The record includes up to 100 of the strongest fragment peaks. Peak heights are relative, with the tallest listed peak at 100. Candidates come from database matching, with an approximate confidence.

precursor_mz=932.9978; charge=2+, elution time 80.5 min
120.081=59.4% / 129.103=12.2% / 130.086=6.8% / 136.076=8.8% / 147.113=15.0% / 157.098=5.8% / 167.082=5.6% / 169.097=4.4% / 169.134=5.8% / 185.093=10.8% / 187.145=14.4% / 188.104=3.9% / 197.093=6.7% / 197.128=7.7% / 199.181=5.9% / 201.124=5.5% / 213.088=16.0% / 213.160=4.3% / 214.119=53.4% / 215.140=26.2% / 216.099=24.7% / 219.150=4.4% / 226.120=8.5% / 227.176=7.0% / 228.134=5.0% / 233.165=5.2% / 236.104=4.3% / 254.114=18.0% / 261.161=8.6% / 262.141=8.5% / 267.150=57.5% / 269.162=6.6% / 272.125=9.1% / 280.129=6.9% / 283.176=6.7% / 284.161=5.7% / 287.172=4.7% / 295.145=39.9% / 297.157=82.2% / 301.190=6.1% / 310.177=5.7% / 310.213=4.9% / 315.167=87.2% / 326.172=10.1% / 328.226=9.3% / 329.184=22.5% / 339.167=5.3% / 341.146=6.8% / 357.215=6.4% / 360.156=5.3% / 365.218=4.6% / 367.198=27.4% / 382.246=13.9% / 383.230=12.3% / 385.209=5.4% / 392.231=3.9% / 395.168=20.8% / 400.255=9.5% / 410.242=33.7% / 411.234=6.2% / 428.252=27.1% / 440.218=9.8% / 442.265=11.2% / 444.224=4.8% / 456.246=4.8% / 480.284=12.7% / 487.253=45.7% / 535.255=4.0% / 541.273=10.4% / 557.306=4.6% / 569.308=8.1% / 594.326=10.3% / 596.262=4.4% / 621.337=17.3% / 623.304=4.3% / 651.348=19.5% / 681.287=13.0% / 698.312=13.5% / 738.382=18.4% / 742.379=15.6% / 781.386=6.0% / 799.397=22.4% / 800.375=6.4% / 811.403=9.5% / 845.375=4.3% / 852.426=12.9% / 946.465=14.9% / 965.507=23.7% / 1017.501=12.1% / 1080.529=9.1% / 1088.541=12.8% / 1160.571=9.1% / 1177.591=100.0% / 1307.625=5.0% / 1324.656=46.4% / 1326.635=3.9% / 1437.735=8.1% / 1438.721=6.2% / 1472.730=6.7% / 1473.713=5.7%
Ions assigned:
Imm-F: 120.081
y1-18: 129.103
y1-17: 130.086
Imm-Y: 136.076
y1: 147.113
int(PD-28): 185.093
int(TL-28): 187.145
int(NT-28): 188.104
b2-17: 197.093
int(TL-18): 197.128
int(LI-28): 199.181
int(PD): 213.088
b2: 214.119
int(TL): 215.140
int(NT): 216.099
int(LI): 227.176
int(LN): 228.134
int(IF-28): 233.165
int(IF): 261.161
a3: 287.172
b3-18: 297.157
y2: 310.177
int(TLI-18): 310.213
b3: 315.167
int(PDL): 326.172
int(TLI): 328.226
int(NTL): 329.184
int(FPD): 360.156
y3: 367.198
a4: 400.255
b4-18: 410.242
b4: 428.252
int(PDLN): 440.218
int(NTLI): 442.265
y4: 480.284
y5: 594.326
y6: 651.348
y7: 738.382
y8: 852.426
y9: 965.507
y10: 1080.529
y11-17: 1160.571
y11: 1177.591
y12-17: 1307.625
y12: 1324.656
y13: 1437.735
ID: VNTLIFPDLNSGNIGYK
Reliability: 0.99
Molecular formula: C85H133N21O26 | Theoretical neutral mass: 1863.9731 Da | Error: +4.3 ppm | Matched intensity: 62% | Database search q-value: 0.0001 | Source protein: Phosphate acetyltransferase (HMPREF9195_00377, A0AA87NUD3)

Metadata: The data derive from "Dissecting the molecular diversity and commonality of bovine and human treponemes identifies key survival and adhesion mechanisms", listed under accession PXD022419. Sample details: organism: Treponema sp. T19; material: cell pellet. Enzyme: trypsin. What were the spectra measured on? Q Exactive.